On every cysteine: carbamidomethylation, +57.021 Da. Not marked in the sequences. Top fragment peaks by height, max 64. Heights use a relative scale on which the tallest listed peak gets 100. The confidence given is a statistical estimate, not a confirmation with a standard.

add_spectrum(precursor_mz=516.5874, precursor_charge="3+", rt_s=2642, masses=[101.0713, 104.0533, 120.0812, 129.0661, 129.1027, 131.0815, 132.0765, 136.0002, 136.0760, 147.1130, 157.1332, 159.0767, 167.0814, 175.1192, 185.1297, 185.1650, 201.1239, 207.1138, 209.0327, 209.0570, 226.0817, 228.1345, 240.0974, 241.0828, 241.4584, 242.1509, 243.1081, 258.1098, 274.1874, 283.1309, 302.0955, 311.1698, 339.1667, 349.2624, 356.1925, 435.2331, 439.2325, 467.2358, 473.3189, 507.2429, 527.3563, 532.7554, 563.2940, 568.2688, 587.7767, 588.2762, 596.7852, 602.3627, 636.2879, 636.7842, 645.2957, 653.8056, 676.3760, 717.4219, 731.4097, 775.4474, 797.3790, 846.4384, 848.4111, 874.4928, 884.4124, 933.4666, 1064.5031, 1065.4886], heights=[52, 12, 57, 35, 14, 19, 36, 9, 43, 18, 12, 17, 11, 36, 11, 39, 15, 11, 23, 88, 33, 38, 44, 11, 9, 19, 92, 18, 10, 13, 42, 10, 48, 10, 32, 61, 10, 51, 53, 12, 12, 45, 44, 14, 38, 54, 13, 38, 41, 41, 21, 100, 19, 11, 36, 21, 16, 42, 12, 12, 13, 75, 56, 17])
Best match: GAINQMSDEEGLRK
Assignment confidence: 0.99
Elemental formula: C62H106N20O24S | Precursor mass error: -0.4 ppm | Share of listed intensity explained: 51% | Measured neutral mass: 1546.740 Da
Labelled peaks:
* 147.1130 = y(1) +K
* 473.3189 = y(4) +GLR
* 602.3627 = y(5) +E
* 731.4097 = y(6) +E
* 846.4384 = y(7) +D
* 933.4666 = y(8) +S
* 467.2358 = y(8)(2+)
* 1064.5031 = y(9) +M
* 532.7554 = y(9)(2+)
* 596.7852 = y(10)(2+) +Q
* 653.8056 = y(11)(2+) +N
* 129.0661 = b(2) +GA
* 242.1509 = b(3) +I
* 356.1925 = b(4) +N
* 129.1027 = y(1)-18
* 587.7767 = y(10)-18(2+)
* 588.2762 = y(10)-17(2+)
* 645.2957 = y(11)-17(2+)
* 339.1667 = b(4)-17
* 101.0713 = a(2)
* 157.1332 = int(AI-28)
* 185.1297 = int(AI)
* 228.1345 = int(IN)
* 243.1081 = int(NQ)
* 104.0533 = immonium M

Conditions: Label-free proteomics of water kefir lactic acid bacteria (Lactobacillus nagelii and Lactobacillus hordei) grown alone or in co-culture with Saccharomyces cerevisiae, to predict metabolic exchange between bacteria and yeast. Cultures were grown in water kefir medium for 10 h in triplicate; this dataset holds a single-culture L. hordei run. Sample details: organism: Liquorilactobacillus hordei; strain: TMW 1.1822; material: whole culture cells; treatment: none (single culture); time: 10 hour; medium: water kefir medium. Digested with trypsin. Acquisition: HCD on Q Exactive HF.